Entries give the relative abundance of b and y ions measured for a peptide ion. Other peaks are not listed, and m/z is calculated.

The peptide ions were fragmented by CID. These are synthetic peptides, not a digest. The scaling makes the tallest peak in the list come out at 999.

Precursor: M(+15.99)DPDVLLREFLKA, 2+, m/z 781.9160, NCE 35
263.070 | 20 (b2); 475.149 | 20 (b4); 478.302 | 20 (y4); 495.311 | 10 (y8++); 543.268 | 20 (b9++);
544.845 | 90 (y9++); 574.218 | 30 (b5); 602.358 | 40 (y10++); 607.345 | 30 (y5); 616.803 | 40 (b10++);
650.885 | 999 (y11++); 673.345 | 60 (b11++); 687.302 | 90 (b6); 708.398 | 30 (y12++); 737.392 | 280 (b12++);
763.446 | 190 (y6); 800.386 | 30 (b7); 876.530 | 40 (y7); 956.487 | 10 (b8); 989.614 | 60 (y8);
1085.530 | 40 (b9); 1088.683 | 70 (y9); 1232.598 | 70 (b10); 1300.762 | 20 (y11); 1345.682 | 200 (b11)

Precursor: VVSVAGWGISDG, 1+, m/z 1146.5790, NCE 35
385.245 | 10 (b4); 448.204 | 41 (y5); 456.282 | 31 (b5); 513.303 | 61 (b6); 634.283 | 235 (y6);
691.305 | 469 (y7); 699.382 | 275 (b7); 756.404 | 153 (b8); 762.342 | 428 (y8); 861.410 | 173 (y9);
869.488 | 550 (b9); 948.442 | 479 (y10); 956.520 | 194 (b10); 1047.510 | 41 (y11); 1071.547 | 999 (b11)

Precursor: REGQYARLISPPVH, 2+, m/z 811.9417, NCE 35
286.151 | 40 (b2); 343.172 | 10 (b3); 352.198 | 50 (y3); 431.220 | 50 (b7++); 449.251 | 370 (y4);
471.231 | 30 (b4); 487.762 | 20 (b8++); 536.283 | 110 (y5); 544.304 | 40 (b9++); 587.820 | 110 (b10++);
634.294 | 30 (b5); 636.346 | 40 (b11++); 649.367 | 20 (y6); 669.370 | 30 (y12++); 684.873 | 130 (b12++);
705.331 | 50 (b6); 734.407 | 999 (b13++); 762.451 | 90 (y7); 861.433 | 60 (b7); 918.552 | 20 (y8);
974.517 | 20 (b8); 989.589 | 50 (y9); 1087.601 | 40 (b9); 1152.652 | 30 (y10); 1174.633 | 40 (b10);
1337.732 | 120 (y12); 1466.775 | 80 (y13); 1467.807 | 50 (b13)

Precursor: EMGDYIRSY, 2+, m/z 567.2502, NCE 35
182.081 | 60 (y1); 261.090 | 40 (b2); 269.113 | 220 (y2); 351.184 | 20 (y5++); 425.214 | 999 (y3);
433.139 | 20 (b4); 437.209 | 50 (y7++); 476.713 | 30 (b8++); 502.729 | 20 (y8++); 538.298 | 599 (y4);
596.202 | 30 (b5); 701.362 | 350 (y5); 709.286 | 40 (b6); 816.389 | 30 (y6); 865.387 | 40 (b7);
873.410 | 210 (y7); 952.419 | 20 (b8)

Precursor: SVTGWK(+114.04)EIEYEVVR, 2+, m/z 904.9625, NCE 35
274.187 | 30 (y2); 345.177 | 30 (b4); 373.256 | 110 (y3); 502.298 | 170 (y4); 531.256 | 50 (b5);
639.838 | 140 (y9++); 665.362 | 410 (y5); 732.878 | 220 (y10++); 761.388 | 340 (y11++); 773.394 | 170 (b6);
794.404 | 490 (y6); 811.912 | 999 (y12++); 861.446 | 20 (y13++); 907.488 | 40 (y7); 1015.521 | 150 (b8);
1036.531 | 609 (y8); 1144.563 | 130 (b9); 1278.669 | 460 (y9); 1307.627 | 70 (b10); 1436.669 | 70 (b11);
1464.748 | 30 (y10); 1521.770 | 60 (y11); 1535.738 | 40 (b12); 1622.817 | 30 (y12); 1634.806 | 70 (b13)